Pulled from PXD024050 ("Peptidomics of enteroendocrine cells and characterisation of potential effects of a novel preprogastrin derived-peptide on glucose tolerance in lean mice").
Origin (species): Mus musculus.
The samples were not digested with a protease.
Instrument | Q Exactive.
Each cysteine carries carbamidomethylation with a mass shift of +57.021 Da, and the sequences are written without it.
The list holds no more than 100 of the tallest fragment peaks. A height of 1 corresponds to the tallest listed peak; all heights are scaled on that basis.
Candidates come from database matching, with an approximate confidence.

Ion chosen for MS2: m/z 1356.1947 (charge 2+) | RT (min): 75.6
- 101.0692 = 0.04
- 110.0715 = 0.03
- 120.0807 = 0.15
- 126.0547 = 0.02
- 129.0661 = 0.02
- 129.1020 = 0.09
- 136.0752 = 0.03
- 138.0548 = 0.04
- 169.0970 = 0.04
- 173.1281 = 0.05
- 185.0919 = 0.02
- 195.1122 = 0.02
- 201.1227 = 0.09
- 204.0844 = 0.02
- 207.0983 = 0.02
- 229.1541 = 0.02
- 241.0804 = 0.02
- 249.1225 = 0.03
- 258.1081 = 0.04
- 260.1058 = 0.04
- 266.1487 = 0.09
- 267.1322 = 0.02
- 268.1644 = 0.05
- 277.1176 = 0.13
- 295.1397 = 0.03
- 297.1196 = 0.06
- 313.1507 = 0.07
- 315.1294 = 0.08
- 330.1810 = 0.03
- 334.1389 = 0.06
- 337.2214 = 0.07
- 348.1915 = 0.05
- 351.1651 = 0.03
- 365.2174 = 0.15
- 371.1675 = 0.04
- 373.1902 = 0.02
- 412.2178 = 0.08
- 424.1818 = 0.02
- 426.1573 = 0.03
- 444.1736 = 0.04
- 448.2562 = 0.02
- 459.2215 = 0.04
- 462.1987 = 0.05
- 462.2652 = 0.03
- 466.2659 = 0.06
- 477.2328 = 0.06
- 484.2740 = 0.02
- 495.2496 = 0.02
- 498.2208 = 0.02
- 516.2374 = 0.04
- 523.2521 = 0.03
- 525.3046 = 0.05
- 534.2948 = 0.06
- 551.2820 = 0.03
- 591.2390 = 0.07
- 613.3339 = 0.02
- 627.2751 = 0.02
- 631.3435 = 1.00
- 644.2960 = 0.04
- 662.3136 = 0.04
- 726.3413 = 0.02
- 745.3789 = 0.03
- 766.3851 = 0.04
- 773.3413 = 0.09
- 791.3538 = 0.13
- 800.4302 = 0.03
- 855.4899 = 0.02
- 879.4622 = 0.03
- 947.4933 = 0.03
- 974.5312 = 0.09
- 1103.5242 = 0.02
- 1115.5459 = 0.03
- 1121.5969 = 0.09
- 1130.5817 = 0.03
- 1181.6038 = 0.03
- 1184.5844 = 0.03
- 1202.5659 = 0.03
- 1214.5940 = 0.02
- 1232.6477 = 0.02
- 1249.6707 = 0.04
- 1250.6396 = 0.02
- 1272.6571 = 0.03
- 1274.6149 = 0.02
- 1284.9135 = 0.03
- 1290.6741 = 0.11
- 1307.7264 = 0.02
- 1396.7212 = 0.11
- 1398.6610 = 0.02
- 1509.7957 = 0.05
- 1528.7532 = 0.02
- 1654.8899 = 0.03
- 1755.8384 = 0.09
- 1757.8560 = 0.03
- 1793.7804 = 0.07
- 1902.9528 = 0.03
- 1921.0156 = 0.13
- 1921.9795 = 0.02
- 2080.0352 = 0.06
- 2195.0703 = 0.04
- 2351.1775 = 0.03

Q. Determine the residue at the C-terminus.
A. Phenylalanine, written F.

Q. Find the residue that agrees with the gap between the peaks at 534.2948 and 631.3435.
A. Gap 97.0487: proline (P), residue mass 97.0528.

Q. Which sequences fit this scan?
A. {"SIFEGQEPSQVIFQFKTNPPAVTF": "99%"}

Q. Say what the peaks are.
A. 631.34 = y(6), 365.22 = int(PPAV), 120.08 = immonium F, 791.35 = b(7), 1921.02 = y(17), 277.12 = int(FE), 1396.72 = y(12), 201.12 = b(2), 1121.60 = y(10), 974.53 = y(9), 773.34 = b(7)-H2O, 266.15 = int(PPA), 412.22 = int(PSQV), 315.13 = int(EGQ), 313.15 = int(PSQ), 334.14 = int(FEG), 534.29 = y(5), 297.12 = int(EGQ-H2O), 466.27 = int(PPAVT), 477.23 = b(4), 462.20 = int(FEGQ), 173.13 = a(2), 348.19 = b(3), 268.16 = int(PAV), 525.30 = int(PSQVI), 1509.80 = y(13), 169.10 = int(PA), 258.11 = int(QE), 459.22 = b(4)-H2O, 662.31 = b(6), 644.30 = b(6)-H2O, 444.17 = int(EGQE), 101.07 = immonium Q, 745.38 = y(7), 1202.57 = b(11), 330.18 = b(3)-H2O, 295.14 = int(PSQ-H2O), 249.12 = y(2)-H2O, 267.13 = y(2), 195.11 = int(PP), 613.33 = y(6)-H2O, 185.09 = int(PS)

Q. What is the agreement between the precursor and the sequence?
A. Computed m/z 1356.1894, giving +3.9 ppm error.

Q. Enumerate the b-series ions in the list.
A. b2, b3, b4, b6, b7 and b11.

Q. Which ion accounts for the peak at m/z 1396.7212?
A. The ion y(12) accounts for m/z 1396.7212: the last 12 residues (FQFKTNPPAVTF), charge 1+.